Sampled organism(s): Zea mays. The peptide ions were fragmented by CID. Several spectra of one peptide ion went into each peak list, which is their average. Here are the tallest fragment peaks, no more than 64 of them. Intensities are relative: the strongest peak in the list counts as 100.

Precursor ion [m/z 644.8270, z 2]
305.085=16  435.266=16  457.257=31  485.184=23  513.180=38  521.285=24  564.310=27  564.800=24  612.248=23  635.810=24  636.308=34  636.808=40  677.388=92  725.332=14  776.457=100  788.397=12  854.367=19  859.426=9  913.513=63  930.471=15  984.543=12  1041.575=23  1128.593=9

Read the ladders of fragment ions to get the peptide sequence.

Converting the precursor at m/z 644.8270 (2+) to neutral mass gives 1287.639 Da.

y series, read from the C-terminus, beginning at water plus a proton (19.018):
y ion 435.266: +416.248 = a gap (residues unknown)
y ion 564.310: +129.044 = E
y ion 677.388: +113.078 = L/I
y ion 776.457: +99.069 = V
y ion 913.513: +137.056 = H
y ion 984.543: +71.030 = A
y ion 1041.575: +57.032 = G
y ion 1128.593: +87.018 = S
Subtracting the last y ion from MH+: 160.05 = a gap (residues unknown)

b fragments, read from the N-terminus, starting with one proton (1.007):
b ion 305.085: +304.078 = a gap (residues unknown)
b ion 513.180: +208.095 = a gap (could be A + H, in either order)
b ion 612.248: +99.068 = V
b ion 725.332: +113.084 = L/I
b ion 854.367: +129.035 = E
From the end of the b ladder to the whole peptide (MH+, less water): 416.27 = a gap (residues unknown)

So far the sequence reads [160.05 Da]SGAHVLE[416.248 Da], with masses in place of the unread parts. Any L could be I.

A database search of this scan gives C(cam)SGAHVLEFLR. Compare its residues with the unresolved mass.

Gap 160.05 -> C(cam) (160.031)
Gap 416.248 -> FLR (416.254)
Whole peptide: calculated 1287.639 Da, measured 1287.639.

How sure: near certain
Matched peaks: 435.266 [y3] | 564.310 [y4] | 677.388 [y5] | 776.457 [y6] | 913.513 [y7] | 457.257 [y7++] | 984.543 [y8] | 1041.575 [y9] | 521.285 [y9++] | 1128.593 [y10] | 564.800 [y10++] | 305.085 [b3] | 513.180 [b5] | 612.248 [b6] | 725.332 [b7] | 854.367 [b8] | 485.184 [a5] | 635.810 [p-H2O++] | 636.308 [p-NH3++] | 636.808 [p-NH3++ isotope]